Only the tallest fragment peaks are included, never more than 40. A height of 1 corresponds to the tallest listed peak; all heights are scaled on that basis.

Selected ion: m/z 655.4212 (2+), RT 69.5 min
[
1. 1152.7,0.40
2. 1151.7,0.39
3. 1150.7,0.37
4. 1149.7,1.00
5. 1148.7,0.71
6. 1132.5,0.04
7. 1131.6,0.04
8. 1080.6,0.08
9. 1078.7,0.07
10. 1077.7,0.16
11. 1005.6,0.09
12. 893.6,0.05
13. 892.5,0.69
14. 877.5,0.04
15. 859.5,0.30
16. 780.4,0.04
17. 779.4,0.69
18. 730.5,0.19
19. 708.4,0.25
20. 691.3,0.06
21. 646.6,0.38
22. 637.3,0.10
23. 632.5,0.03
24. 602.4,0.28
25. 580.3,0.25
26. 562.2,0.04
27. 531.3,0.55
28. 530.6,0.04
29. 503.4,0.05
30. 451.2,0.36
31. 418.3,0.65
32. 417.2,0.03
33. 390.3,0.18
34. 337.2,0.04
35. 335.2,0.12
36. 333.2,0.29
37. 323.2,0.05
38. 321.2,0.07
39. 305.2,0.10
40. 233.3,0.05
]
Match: (tmtpro)-LLAAGEK(tmtpro) - 99%
PTMs: a TMTpro tag on the N-terminus and a TMTpro tag on K7
Calculated monoisotopic mass: 1308.8262 Da
Precursor error: +1.2 ppm
Peak identities: 390.3 -> a1, 418.3 -> b1, 451.2 -> y1, 503.4 -> a2, 531.3 -> b2, 562.2 -> y2-18, 580.3 -> y2, 602.4 -> b3, 637.3 -> y3, 646.6 -> p-18(2+), 691.3 -> y4-17, 708.4 -> y4, 730.5 -> b5, 779.4 -> y5, 780.4 -> y5+i, 859.5 -> b6, 892.5 -> y6, 893.6 -> y6+i

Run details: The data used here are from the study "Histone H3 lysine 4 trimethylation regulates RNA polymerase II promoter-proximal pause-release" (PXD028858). Organism(s): Mus musculus. The peptides come from proteins digested with trypsin. The mass spectrometer used was Orbitrap Fusion Lumos, with CID as the fragmentation method. The fragment scans are low resolution (about ±0.5 m/z).